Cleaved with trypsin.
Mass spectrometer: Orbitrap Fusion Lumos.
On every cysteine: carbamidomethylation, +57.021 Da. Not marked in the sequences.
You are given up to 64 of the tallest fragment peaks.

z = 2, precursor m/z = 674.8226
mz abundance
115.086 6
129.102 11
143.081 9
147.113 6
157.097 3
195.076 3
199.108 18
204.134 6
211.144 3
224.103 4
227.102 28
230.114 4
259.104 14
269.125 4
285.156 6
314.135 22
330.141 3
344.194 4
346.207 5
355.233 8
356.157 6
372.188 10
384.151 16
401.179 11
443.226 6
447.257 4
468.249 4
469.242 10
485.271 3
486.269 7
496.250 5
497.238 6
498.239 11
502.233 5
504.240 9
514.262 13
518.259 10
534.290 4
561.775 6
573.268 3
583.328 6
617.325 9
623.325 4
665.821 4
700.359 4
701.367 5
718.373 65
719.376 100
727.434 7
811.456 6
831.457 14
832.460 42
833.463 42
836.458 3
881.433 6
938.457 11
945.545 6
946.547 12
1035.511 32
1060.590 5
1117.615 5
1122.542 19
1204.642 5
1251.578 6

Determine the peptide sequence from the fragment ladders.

Precursor m/z = 674.8226, charge = 2+, neutral mass = 1347.631 Da.

y ions read from the C-terminal end; the starting point is water plus a proton (19.018):
y1 147.113: +128.095 = K
y2 204.134: +57.021 = G
y? 504.240: +300.106 = a gap that fits H + Y, or N + W (order open)
y? 617.325: +113.085 = L/I
y? 718.373: +101.048 = T
y? 881.433: +163.060 = Y
y? 938.457: +57.024 = G
y? 1035.511: +97.054 = P
y? 1122.542: +87.031 = S
y? 1251.578: +129.036 = E
Gap between the last y ion and the whole peptide (MH+): 97.06 = P

b ladder (N-terminus first), start = proton (1.007):
b2 227.102: +226.095 = a gap that fits E + P (order open)
b3 314.135: +87.033 = S

The steps fix PESPGYTL[300.106 Da]GK, where a mass stands for residues that they leave open. Leu and Ile weigh the same, so both are written L.

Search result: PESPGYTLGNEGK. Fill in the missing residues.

The gap of 300.106 is GNE, calculated 300.107.
The peptide's calculated mass is 1347.631 Da.

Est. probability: 99%
Assignments:
- 129.102: y1-H2O
- 147.113: y1
- 199.108: a2
- 204.134: y2
- 227.102: b2
- 285.156: LGN internal
- 314.135: b3
- 504.240: y5
- 518.259: y10++
- 561.775: y11++
- 617.325: y6
- 665.821: prec-H2O++
- 700.359: y7-H2O
- 718.373: y7
- 881.433: y8
- 938.457: y9
- 1035.511: y10
- 1122.542: y11
- 1251.578: y12